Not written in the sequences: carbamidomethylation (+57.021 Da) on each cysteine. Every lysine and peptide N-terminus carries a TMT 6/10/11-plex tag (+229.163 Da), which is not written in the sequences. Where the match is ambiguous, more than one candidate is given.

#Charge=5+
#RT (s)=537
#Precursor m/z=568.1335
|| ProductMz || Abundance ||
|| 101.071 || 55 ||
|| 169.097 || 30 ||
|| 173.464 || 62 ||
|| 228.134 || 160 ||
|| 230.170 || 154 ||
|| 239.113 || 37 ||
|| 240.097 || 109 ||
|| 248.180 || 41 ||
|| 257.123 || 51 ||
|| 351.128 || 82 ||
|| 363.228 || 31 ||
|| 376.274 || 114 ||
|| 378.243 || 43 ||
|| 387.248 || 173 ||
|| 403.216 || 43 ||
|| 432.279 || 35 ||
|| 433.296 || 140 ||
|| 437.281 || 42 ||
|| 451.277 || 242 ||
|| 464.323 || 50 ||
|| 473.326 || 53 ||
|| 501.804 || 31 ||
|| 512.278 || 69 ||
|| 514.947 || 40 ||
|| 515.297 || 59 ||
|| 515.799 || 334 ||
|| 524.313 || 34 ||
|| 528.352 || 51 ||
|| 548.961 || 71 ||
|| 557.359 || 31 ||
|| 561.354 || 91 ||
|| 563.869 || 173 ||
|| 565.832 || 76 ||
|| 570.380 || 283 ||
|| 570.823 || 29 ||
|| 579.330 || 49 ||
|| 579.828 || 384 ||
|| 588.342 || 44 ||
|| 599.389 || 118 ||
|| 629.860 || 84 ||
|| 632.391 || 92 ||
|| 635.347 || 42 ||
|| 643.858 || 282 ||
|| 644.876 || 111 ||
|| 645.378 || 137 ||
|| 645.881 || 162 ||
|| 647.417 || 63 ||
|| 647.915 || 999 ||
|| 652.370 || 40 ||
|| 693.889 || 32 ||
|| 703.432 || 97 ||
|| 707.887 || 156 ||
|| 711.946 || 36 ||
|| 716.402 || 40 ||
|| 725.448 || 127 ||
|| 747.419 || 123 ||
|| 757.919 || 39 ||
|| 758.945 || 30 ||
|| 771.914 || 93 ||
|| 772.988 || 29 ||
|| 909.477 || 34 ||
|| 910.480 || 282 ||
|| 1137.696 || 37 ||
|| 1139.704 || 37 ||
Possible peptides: {"EGKQEQQQQPAAQKPPK": "near certain, 99%"}
PTMs: only the fixed ones | Molecular formula: C113[13C]16H214N30[15N]4O36 | Theoretical neutral mass: 2835.6378 Da | Precursor mass error: -2.4 ppm | Share of listed intensity explained: 61% | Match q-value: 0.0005 | Protein: tRNA ligase (CTHT_0034810, G0S6G2) | Position in protein: 637-653 | Protein's organism: Chaetomium thermophilum | Residues the ladder does not order: E1-K3
Assigned peaks: {"647.915": "y8^2+", "579.828": "b6^2+", "515.799": "b5^2+", "570.380": "y3", "643.858": "b7^2+", "451.277": "b4^2+", "387.248": "b3^2+", "563.869": "y6^2+", "707.887": "b8^2+", "230.170": "cleaved tag", "725.448": "PAAQK internal", "599.389": "y7^2+", "376.274": "y1", "703.432": "y9-NH3^2+", "771.914": "b9^2+", "101.071": "imm Q", "473.326": "y2", "528.352": "y5^2+", "257.123": "QQ internal", "464.323": "y4^2+", "378.243": "b3-H2O^2+", "635.347": "b7-NH3^2+", "711.946": "y9^2+", "432.279": "y8^3+", "557.359": "AQK internal", "169.097": "PA internal", "570.823": "b6-H2O^2+"}

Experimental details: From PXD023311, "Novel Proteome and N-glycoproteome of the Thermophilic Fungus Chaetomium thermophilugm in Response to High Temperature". Biological source: Thermochaetoides thermophila. The digesting enzyme was trypsin. How were the spectra acquired? On Q Exactive Plus, using HCD.